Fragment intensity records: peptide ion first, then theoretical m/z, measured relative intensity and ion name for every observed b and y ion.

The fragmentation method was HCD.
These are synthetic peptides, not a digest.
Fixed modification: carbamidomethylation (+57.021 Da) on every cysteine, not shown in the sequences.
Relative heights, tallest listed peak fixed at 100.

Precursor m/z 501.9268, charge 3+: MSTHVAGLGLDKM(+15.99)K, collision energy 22
592.826:33 [y_11^2] | 643.350:50 [y_12^2] | 686.866:100 [y_13^2]

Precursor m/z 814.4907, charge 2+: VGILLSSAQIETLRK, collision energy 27
270.181:35 [b_3] | 383.265:32 [b_4] | 496.349:5 [b_5] |
517.346:12 [y_4] | 623.362:15 [y_11^2] | 646.388:14 [y_5] |
679.904:22 [y_12^2] | 736.446:4 [y_13^2] | 741.451:11 [b_8] |
759.472:6 [y_6] | 887.531:18 [y_7] | 958.568:23 [y_8] |
1045.600:33 [y_9] | 1132.632:100 [y_10] | 1245.716:49 [y_11] |
1358.800:16 [y_12]

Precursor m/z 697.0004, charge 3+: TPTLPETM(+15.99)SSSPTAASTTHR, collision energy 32
175.119:13 [y_1] | 199.108:34 [b_2] | 300.155:15 [b_3] |
301.156:7 [y_5^2] | 312.178:6 [y_2] | 336.675:3 [y_6^2] |
372.193:4 [y_7^2] | 413.239:25 [b_4] | 422.717:4 [y_8^2] |
471.244:49 [y_9^2] | 514.273:13 [y_4] | 514.760:6 [y_10^2] |
601.305:45 [y_5] | 639.335:8 [b_6] | 672.342:53 [y_6] |
725.833:6 [y_14^2] | 740.383:7 [b_7] | 743.379:51 [y_7] |
838.881:47 [y_16^2] | 844.427:35 [y_8] | 887.418:8 [b_8] |
895.423:4 [y_17^2] | 941.480:100 [y_9] | 974.450:5 [b_9] |
1028.512:22 [y_10] | 1061.482:4 [b_10] | 1115.544:11 [y_11] |
1148.514:9 [b_11] | 1202.576:10 [y_12]